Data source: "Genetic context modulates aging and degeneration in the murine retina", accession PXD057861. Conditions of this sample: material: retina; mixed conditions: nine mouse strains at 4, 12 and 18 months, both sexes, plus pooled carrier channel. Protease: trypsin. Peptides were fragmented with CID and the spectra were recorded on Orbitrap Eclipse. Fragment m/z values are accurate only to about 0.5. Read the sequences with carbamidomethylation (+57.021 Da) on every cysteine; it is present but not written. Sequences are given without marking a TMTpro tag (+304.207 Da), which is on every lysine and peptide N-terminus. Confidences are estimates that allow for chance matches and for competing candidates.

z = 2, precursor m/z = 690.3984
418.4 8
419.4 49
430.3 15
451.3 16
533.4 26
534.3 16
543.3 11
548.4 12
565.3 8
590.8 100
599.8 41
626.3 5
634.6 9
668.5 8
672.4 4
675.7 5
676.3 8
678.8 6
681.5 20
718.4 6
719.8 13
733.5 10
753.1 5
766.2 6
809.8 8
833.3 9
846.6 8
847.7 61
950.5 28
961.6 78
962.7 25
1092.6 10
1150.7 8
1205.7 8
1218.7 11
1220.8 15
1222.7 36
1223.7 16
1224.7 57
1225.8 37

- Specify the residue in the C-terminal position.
  Arginine, R.

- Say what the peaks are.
  419.4 is y3+ +MLR, 847.7 is y7+, 418.4 is b1+ +L, 533.4 is b2+ +D, 634.6 is b3+ +T, 733.5 is b4+ +V, 846.6 is b5+ +L, 961.6 is b6+ +D, 1092.6 is b7+ +M, 1205.7 is b8+ +L, 681.5 is parent-H2O++

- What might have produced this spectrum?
  LDTVLDMLR 99%

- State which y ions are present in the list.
  y3 and y7.

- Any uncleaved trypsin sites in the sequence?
  The peptide contains none.